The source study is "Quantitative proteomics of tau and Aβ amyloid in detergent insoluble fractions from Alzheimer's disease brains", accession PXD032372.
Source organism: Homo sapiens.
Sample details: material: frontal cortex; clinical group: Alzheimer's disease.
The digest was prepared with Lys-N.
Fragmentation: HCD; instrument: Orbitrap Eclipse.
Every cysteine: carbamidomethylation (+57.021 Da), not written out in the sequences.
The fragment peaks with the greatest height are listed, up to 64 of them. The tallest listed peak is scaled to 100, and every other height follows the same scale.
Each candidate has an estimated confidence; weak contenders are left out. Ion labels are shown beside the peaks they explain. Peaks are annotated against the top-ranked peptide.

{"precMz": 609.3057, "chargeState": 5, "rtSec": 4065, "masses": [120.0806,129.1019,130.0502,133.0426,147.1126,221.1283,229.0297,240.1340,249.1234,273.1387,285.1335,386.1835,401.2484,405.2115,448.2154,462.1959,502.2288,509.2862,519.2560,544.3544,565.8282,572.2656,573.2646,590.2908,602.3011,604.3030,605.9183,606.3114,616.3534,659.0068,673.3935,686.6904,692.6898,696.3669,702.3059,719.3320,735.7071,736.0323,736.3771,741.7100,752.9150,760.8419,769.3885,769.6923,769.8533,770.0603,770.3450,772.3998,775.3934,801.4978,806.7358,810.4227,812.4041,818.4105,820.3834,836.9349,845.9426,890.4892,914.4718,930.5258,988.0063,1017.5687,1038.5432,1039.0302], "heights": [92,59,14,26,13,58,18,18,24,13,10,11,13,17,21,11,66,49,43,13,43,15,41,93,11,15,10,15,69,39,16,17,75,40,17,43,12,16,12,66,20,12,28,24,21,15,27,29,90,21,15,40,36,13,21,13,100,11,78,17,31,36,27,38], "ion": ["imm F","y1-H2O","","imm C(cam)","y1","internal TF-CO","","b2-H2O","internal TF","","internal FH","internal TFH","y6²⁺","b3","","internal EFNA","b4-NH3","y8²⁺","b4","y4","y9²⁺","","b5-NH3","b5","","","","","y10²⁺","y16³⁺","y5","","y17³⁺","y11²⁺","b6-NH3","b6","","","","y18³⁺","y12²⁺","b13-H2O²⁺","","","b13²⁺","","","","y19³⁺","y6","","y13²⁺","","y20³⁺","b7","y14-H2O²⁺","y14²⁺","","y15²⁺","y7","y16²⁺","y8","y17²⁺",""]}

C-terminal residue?
It is lysine (K).

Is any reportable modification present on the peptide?
None to report.

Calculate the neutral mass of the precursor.
Subtract 1.00728 from the m/z and multiply the result by 5: 3041.492 Da.

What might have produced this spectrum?
KEFNAETFTFHADICTLSEKERQIK (confidence 99%)

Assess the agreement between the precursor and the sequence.
The theoretical value, m/z 609.3056, yields a relative error of +0.1 ppm.

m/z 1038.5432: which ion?
Ion y17²⁺ is the peak at m/z 1038.5432: the last 17 residues (TFHADICTLSEKERQIK), charge 2+.